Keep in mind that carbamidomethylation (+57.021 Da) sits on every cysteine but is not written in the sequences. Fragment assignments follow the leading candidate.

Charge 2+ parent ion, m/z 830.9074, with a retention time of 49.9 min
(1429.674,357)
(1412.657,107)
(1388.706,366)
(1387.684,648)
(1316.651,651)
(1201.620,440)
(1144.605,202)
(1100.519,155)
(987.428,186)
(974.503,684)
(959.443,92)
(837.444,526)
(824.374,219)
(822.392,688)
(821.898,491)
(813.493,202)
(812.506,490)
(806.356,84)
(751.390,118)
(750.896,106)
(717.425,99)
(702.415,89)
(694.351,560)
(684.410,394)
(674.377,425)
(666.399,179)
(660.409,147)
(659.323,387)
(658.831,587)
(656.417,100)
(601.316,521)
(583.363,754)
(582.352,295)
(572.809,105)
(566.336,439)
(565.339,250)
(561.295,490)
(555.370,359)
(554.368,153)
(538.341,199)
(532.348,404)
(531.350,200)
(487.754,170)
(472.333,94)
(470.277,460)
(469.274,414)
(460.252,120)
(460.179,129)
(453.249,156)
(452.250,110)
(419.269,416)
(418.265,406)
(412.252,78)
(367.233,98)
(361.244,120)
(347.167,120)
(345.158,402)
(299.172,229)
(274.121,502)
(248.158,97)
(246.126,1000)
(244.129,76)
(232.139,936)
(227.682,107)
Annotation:
- y2 +GR, 232.14
- y3 +D, 347.17
- y4 +L, 460.25
- y5 +T, 561.30
- y6 +I, 674.38
- y7 +Y, 837.44
- y8 +H, 974.50
- y8^2, 487.75
- y10 +GI, 1144.61
- y10^2, 572.81
- y11 +G, 1201.62
- y11^2, 601.32
- y12 +N[+0.9840], 1316.65
- y12^2, 658.83
- y13 +A, 1387.68
- y13^2, 694.35
- y14^2 +L, 750.90
- b2 +CL, 274.12
- b3 +A, 345.16
- b4 +N[+0.9840], 460.18
- b8, 824.37
- b9 +Y, 987.43
- b10 +I, 1100.52
- b13 +TLD, 1429.67
- b8-H2O, 806.36
- b13-NH3, 1412.66
- a2, 246.13
- a9, 959.44
- parent-H2O^2, 821.90
- parent-NH3^2, 822.39
Candidate peptides: {"CLAN[+0.9840]GGIHYITLDGR": "high, 99%"}
Mods: deamidation on N4
Chemical formula: C71H113N21O23S
Share of listed intensity explained: 58%
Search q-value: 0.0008
Protein match: IgGFc-binding protein (FCGBP, Q9Y6R7)
Protein's organism: Homo sapiens
Precursor neutral mass: 1659.800 Da
Order taken from the database: G6-I7, G14-R15

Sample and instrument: Sample organism: Homo sapiens. Conditions of this sample: material: colon biopsy tissue; clinical group: severe ulcerative colitis; treatment: none (no infliximab history). Cleaved with trypsin. Spectra were recorded on Orbitrap Exploris 480 using HCD fragmentation.